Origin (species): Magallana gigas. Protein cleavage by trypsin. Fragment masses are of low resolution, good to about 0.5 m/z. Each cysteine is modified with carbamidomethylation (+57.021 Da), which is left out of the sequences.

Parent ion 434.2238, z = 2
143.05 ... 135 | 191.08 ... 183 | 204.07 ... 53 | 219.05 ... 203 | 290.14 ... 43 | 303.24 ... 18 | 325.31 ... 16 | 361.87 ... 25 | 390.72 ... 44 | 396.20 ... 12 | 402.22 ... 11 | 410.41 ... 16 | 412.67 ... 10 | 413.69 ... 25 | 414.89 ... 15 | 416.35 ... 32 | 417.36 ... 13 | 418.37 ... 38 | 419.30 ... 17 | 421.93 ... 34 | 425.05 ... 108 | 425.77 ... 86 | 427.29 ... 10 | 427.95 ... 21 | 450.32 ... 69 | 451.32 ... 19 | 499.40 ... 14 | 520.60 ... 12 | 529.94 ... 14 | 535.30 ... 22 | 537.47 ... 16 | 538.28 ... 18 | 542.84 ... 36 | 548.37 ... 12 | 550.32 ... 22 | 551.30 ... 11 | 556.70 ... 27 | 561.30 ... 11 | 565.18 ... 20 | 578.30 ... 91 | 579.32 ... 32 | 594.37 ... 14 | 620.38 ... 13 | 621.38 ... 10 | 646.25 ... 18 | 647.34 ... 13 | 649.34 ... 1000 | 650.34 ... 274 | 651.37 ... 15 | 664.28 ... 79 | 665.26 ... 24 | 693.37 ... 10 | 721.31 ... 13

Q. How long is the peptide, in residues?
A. 8 residues long.

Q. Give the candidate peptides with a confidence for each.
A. SMAQFVGK (99%)

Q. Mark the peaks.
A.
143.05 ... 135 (n/a) | 191.08 ... 183 (a_2) | 204.07 ... 53 (y_2) | 219.05 ... 203 (b_2) | 290.14 ... 43 (b_3) | 303.24 ... 18 (n/a) | 325.31 ... 16 (n/a) | 361.87 ... 25 (n/a) | 390.72 ... 44 (y_7 2+) | 396.20 ... 12 (n/a) | 402.22 ... 11 (n/a) | 410.41 ... 16 (n/a) | 412.67 ... 10 (n/a) | 413.69 ... 25 (n/a) | 414.89 ... 15 (n/a) | 416.35 ... 32 (n/a) | 417.36 ... 13 (n/a) | 418.37 ... 38 (n/a) | 419.30 ... 17 (n/a) | 421.93 ... 34 (n/a) | 425.05 ... 108 (prec-H2O 2+) | 425.77 ... 86 (n/a) | 427.29 ... 10 (n/a) | 427.95 ... 21 (n/a) | 450.32 ... 69 (y_4) | 451.32 ... 19 (y_4 isotope) | 499.40 ... 14 (n/a) | 520.60 ... 12 (n/a) | 529.94 ... 14 (n/a) | 535.30 ... 22 (n/a) | 537.47 ... 16 (n/a) | 538.28 ... 18 (n/a) | 542.84 ... 36 (n/a) | 548.37 ... 12 (n/a) | 550.32 ... 22 (n/a) | 551.30 ... 11 (n/a) | 556.70 ... 27 (n/a) | 561.30 ... 11 (n/a) | 565.18 ... 20 (b_5) | 578.30 ... 91 (y_5) | 579.32 ... 32 (y_5 isotope) | 594.37 ... 14 (n/a) | 620.38 ... 13 (n/a) | 621.38 ... 10 (n/a) | 646.25 ... 18 (n/a) | 647.34 ... 13 (n/a) | 649.34 ... 1000 (y_6) | 650.34 ... 274 (y_6 isotope) | 651.37 ... 15 (n/a) | 664.28 ... 79 (b_6) | 665.26 ... 24 (b_6 isotope) | 693.37 ... 10 (n/a) | 721.31 ... 13 (n/a)

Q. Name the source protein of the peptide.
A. Mitochondrial carrier-like protein 2 (CGI_10005407, K1RP69), residues 150 to 157; the same sequence is also encoded elsewhere (other genes: 2).